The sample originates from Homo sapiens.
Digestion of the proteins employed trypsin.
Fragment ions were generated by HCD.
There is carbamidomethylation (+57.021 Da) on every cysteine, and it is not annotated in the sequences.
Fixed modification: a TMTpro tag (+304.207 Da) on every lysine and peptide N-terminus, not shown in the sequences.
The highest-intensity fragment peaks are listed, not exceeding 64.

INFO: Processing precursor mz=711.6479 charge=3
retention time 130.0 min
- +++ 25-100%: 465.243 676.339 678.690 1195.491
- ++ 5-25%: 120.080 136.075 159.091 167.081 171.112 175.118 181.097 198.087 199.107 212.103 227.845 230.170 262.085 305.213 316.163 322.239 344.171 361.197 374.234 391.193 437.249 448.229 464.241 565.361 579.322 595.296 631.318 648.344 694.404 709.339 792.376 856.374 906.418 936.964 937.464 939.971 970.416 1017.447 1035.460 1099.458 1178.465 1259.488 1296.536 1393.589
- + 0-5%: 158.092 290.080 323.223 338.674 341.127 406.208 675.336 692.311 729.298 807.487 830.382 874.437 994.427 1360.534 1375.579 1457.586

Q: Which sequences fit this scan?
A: CPNPTCENM(+15.99)NFSWR
Assignment confidence: near certain

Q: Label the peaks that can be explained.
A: {"120.08": "Imm-F", "158.09": "y1-NH3", "159.09": "Imm-W", "171.11": "int PT-CO", "175.12": "y1", "181.10": "int PT-H2O", "199.11": "int PT", "212.10": "int PN", "262.09": "int TC", "290.08": "int CE", "305.21": "tag ion", "344.17": "y2-NH3", "361.20": "y2", "437.25": "a1", "448.23": "y3", "465.24": "b1", "595.30": "y4", "648.34": "a3", "676.34": "b3", "692.31": "y5-NH3", "709.34": "y5", "729.30": "y11++", "792.38": "y6-CH4SO", "856.37": "y6", "874.44": "b5", "906.42": "y7-CH4SO", "970.42": "y7", "1017.45": "b6-NH3", "1035.46": "y8-CH4SO", "1099.46": "y8", "1195.49": "y9-CH4SO", "1259.49": "y9", "1296.54": "y10-CH4SO", "1360.53": "y10", "1393.59": "y11-CH4SO", "1457.59": "y11"}

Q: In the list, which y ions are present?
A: y1, y2, y3, y4, y5, y6, y7, y8, y9, y10 and y11.

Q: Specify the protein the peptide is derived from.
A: RNA-binding protein FUS (FUS, P35637), residues 428 to 441.

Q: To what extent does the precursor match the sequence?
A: Calc. m/z 711.6472, error +0.9 ppm.

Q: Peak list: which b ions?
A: b1, b3 and b5.